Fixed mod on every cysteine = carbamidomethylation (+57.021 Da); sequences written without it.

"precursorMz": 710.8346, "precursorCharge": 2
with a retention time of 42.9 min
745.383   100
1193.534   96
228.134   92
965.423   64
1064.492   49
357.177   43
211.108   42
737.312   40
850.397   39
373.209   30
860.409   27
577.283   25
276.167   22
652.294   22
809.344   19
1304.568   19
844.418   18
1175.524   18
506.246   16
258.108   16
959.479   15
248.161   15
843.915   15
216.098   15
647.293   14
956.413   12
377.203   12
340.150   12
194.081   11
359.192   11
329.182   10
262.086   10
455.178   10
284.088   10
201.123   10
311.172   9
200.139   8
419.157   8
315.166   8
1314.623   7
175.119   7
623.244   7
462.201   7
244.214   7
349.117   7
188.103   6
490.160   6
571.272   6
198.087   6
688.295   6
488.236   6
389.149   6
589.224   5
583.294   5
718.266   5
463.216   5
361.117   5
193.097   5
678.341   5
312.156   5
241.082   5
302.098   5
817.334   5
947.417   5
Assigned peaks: 1193.534 -> y_10; 228.134 -> b_2; 965.423 -> y_8; 1064.492 -> y_9; 357.177 -> b_3; 211.108 -> b_2-NH3; 737.312 -> y_6; 850.397 -> y_7; 577.283 -> y_5; 652.294 -> y_11-H2O(2+); 1304.568 -> y_11-NH3; 1175.524 -> y_10-H2O; 506.246 -> y_4; 258.108 -> QE internal; 248.161 -> y_2; 377.203 -> y_3; 340.150 -> b_3-NH3; 359.192 -> y_3-H2O; 329.182 -> a_3; 200.139 -> a_2; 490.160 -> CAEE internal; 571.272 -> b_5; 488.236 -> y_4-H2O; 389.149 -> DLC internal; 361.117 -> CAE internal; 947.417 -> y_8-H2O
Peptide: VQEVDLCAEETK
Match confidence: 99%
Could also be: n/a
Modifications: only the fixed ones; Precursor error: -0.4 ppm; Intensity explained: 59%; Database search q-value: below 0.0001; Precursor neutral mass: 1419.655 Da; Residues whose order the peaks leave open: V1-Q2, T11-K12
Probable second peptide in the scan: EGDYFVSCSNDK, charge 2, m/z 710.79; its peaks: 302.098 -> b_3; 463.216 -> y_4; 623.244 -> y_5; 809.344 -> y_7; 956.413 -> y_8

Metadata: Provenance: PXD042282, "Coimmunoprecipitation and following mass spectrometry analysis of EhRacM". Sample organism: Entamoeba histolytica HM-1:IMSS. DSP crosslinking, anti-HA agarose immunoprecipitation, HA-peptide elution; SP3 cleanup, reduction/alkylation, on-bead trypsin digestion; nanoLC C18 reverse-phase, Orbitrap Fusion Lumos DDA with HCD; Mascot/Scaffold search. Recorded for this sample: strain: HM-1:IMSS; material: trophozoites; genotype: empty vector (pEhEx-HA mock); treatment: DSP crosslinking; medium: BIS medium; extract: anti-HA co-immunoprecipitation eluate. Protease used: trypsin. The instrument used was Orbitrap Fusion Lumos.